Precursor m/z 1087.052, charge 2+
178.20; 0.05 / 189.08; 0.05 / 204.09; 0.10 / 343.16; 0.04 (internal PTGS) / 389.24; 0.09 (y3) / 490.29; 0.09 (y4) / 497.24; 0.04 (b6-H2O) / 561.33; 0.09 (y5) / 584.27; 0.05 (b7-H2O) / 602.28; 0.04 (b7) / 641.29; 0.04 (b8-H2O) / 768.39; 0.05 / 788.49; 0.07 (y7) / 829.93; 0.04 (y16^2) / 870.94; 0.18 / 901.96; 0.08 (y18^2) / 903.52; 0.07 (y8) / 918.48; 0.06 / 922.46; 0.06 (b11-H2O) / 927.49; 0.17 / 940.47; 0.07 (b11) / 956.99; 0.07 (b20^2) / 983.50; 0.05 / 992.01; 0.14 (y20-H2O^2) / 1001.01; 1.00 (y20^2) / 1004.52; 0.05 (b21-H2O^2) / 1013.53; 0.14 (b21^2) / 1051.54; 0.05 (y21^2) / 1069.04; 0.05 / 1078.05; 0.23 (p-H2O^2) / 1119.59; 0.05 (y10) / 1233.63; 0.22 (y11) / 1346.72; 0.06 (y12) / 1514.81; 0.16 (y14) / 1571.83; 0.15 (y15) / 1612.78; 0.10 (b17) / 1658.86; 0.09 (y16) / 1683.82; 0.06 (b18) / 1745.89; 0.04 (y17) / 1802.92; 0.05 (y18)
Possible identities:
  ATPTGSSGPAINTDDKVATKIE, 0.99
Matched intensity: 82%
Protein: CP12 domain-containing protein (LOC112295962, A9T5W2)
Position in protein: 51-72
Species: Physcomitrium patens
Precursor neutral mass: 2172.089 Da

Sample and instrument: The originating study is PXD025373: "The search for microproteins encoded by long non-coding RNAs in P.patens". Material from Physcomitrium patens was analysed. Conditions of this sample: material: gametophore; extract: endogenous peptides. A protease was not used on the sample before the peptides were measured. The spectra come from Q Exactive HF, and fragmentation was by HCD.